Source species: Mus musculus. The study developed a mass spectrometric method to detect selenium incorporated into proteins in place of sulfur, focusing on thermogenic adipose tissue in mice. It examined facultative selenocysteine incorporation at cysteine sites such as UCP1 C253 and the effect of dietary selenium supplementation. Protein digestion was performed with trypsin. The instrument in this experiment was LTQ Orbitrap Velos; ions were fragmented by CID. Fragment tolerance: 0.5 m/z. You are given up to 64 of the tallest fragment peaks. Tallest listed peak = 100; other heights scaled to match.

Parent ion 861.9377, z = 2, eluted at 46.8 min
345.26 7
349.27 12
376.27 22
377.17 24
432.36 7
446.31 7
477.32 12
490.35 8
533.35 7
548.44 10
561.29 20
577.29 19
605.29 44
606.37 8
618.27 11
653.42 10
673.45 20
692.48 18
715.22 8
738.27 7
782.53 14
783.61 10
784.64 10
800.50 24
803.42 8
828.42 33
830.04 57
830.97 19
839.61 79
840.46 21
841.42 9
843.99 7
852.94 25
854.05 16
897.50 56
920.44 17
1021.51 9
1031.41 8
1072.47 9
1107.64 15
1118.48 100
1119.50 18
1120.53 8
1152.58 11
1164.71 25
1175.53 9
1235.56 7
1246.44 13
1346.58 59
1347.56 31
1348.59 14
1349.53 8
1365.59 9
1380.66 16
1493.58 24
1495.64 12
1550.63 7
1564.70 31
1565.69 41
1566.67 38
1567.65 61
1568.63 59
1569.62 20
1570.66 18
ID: [TMT6plex]-FC[Nethylmaleimide]PTC[Nethylmaleimide]GSATK[TMT6plex] [0.99]
Mods: a TMT 6/10/11-plex tag on the N-terminus, N-ethylmaleimide on C2, N-ethylmaleimide on C5 and a TMT 6/10/11-plex tag on K10
Calculated mass: 1721.8523 Da
Error: +5.0 ppm
Intensity explained: 33%
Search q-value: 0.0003
Source protein: NAD-capped RNA hydrolase NUDT12 (Nudt12, Q9DCN1)
Protein positions: 283-292
Protein's organism: Mus musculus
Measured neutral mass: 1721.861 Da
Assignments: {"376.27": "y1", "477.32": "y2", "548.44": "y3", "692.48": "y5", "920.44": "y6", "1021.51": "y7", "1118.48": "y8", "1346.58": "y9", "377.17": "b1", "605.29": "b2", "803.42": "b4", "1031.41": "b5", "1175.53": "b7", "1246.44": "b8", "618.27": "y4-NH3", "349.27": "a1", "577.29": "a2", "852.94": "parent-H2O++", "606.37": "b2 M+1", "1119.50": "y8 M+1"}